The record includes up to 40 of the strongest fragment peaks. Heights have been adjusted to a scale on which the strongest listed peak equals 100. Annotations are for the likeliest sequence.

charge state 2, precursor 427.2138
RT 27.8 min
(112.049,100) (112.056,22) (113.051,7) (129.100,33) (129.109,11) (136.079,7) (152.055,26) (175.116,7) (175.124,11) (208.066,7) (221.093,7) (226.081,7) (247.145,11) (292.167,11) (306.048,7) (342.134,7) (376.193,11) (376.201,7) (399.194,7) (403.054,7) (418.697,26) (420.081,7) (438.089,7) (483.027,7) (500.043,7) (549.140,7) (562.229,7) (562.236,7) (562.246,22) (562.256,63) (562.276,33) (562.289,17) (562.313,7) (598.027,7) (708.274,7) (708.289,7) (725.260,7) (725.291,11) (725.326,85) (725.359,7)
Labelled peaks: 175.12 -> y1+, 292.17 -> b2+, 376.19 -> y3+, 418.70 -> precursor-NH3++, 562.26 -> y5+, 708.29 -> y6-NH3+, 725.33 -> y6+
Best match: KYGENSR
ID confidence: strong
Chemical formula: C35H56N12O13; Theoretical neutral mass: 852.4090 Da; Intensity explained: 32%; Bond coverage: 4 of 6; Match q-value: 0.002; Organism: Chlamydomonas reinhardtii; Specificity: one end was not made by the enzyme

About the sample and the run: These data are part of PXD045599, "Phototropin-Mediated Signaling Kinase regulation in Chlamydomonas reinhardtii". Material from Chlamydomonas reinhardtii was analysed. Phosphoproteomics of Chlamydomonas reinhardtii wild type and phototropin mutant cells to find kinases in the phototropin signaling pathway. Cells were dark acclimated and then exposed to blue light. Digestion protease: trypsin. Spectra from TripleTOF 5600.